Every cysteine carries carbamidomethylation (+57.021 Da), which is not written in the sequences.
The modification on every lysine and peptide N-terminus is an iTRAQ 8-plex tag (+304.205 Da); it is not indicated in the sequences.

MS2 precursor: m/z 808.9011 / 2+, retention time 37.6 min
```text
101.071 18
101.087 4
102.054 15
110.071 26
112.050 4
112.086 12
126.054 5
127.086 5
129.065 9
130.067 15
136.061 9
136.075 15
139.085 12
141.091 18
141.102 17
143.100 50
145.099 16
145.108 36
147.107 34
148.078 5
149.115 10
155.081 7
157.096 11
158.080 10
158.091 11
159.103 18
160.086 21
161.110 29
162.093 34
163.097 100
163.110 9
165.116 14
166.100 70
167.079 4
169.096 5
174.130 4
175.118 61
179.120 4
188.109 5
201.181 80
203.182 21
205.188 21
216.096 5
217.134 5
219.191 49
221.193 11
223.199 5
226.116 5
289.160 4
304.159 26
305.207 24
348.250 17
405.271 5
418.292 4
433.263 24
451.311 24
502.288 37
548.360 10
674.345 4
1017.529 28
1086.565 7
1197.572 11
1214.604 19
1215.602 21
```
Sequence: QS(ph)PVFVAAEER [high, 99%]
PTMs: phosphorylation on S2 | Calculated mass: 1615.7914 Da | Mass error: -2.3 ppm | Cleavages seen: 5 of 10 | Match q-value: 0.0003 | Organism: Drosophila melanogaster
Fragment ions: 175.118 -> y1; 502.288 -> b2-H3PO4; 1017.529 -> y9; 304.159 -> y2; 433.263 -> b1; 101.071 -> imm. Q; 102.054 -> imm. E; 112.086 -> imm. R-NH3; 158.091 -> y1-NH3; 405.271 -> a1; 674.345 -> y6

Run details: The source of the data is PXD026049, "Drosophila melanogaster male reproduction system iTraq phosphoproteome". Derived from Drosophila melanogaster. The study asks how Wolbachia (wMel) infection changes the phosphoproteome of the male reproductive system of Drosophila melanogaster, in relation to spermatogenesis. Male reproductive systems from Wolbachia-infected flies and uninfected (Wolbachia-free) flies were compared in three biological replicates each using iTRAQ labelling and phosphopeptide enrichment. Sample details: material: male reproductive system (testis, accessory gland, ejaculatory duct, ejaculatory bulb); extract: TiO2 phosphopeptide enrichment; mixed conditions: Wolbachia wMel-infected and uninfected males, 3 replicates each. Protein cleavage by trypsin. For these measurements the instrument was Q Exactive HF and fragmentation was done by HCD.